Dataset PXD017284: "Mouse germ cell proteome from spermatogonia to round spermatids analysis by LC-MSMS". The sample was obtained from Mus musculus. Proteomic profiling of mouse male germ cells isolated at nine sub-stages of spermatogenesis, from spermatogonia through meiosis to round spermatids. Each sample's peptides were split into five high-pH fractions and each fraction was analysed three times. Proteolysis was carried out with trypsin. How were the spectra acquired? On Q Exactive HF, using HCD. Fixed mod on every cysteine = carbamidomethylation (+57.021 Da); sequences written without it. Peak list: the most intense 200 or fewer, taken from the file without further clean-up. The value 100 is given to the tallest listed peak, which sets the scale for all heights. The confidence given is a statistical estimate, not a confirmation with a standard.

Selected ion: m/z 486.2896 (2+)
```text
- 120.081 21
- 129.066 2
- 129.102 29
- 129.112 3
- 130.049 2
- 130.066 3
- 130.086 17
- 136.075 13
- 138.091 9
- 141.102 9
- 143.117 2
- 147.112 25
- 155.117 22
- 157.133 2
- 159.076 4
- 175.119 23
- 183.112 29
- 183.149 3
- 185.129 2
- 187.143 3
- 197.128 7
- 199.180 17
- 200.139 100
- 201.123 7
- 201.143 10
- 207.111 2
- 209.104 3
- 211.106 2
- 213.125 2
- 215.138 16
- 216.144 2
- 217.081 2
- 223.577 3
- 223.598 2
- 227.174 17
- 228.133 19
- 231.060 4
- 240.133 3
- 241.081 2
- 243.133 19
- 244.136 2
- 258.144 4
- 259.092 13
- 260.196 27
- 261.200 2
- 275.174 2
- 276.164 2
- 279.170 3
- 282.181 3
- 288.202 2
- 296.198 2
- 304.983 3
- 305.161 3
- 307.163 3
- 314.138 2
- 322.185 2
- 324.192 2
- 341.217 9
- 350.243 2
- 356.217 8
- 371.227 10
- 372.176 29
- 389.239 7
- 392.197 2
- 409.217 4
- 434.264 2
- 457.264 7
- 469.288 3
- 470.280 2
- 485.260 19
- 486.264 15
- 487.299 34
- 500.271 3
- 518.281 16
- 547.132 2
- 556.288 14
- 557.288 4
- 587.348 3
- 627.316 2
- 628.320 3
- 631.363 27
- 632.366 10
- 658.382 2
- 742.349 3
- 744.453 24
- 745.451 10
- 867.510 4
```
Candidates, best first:
#1 NLLLEEIK, confident
Modifications: none
Theoretical neutral mass: 970.5699 Da
Share of listed intensity explained: 60%
Bonds covered: 6 of 7
Taxon: Mus musculus
What each peak is: 129.102 = y1-H2O+; 130.086 = y1-NH3+; 147.112 = y1+; 199.180 = LL-CO internal; 200.139 = a2+; 201.143 = a2+ iso1; 211.106 = b2-NH3+; 215.138 = LE-CO internal; 216.144 = LE-CO internal iso1; 227.174 = LL internal; 228.133 = b2+; 241.081 = EE-H2O internal; 243.133 = LE internal; 244.136 = LE internal iso1; 259.092 = EE internal; 260.196 = y2+; 261.200 = y2+ iso1; 324.192 = b3-NH3+; 341.217 = b3+; 356.217 = LLE internal; 371.227 = y3-H2O+; 372.176 = LEE internal; 389.239 = y3+; 485.260 = LLEE internal; 500.271 = y4-H2O+; 518.281 = y4+; 631.363 = y5+; 632.366 = y5+ iso1; 744.453 = y6+; 745.451 = y6+ iso1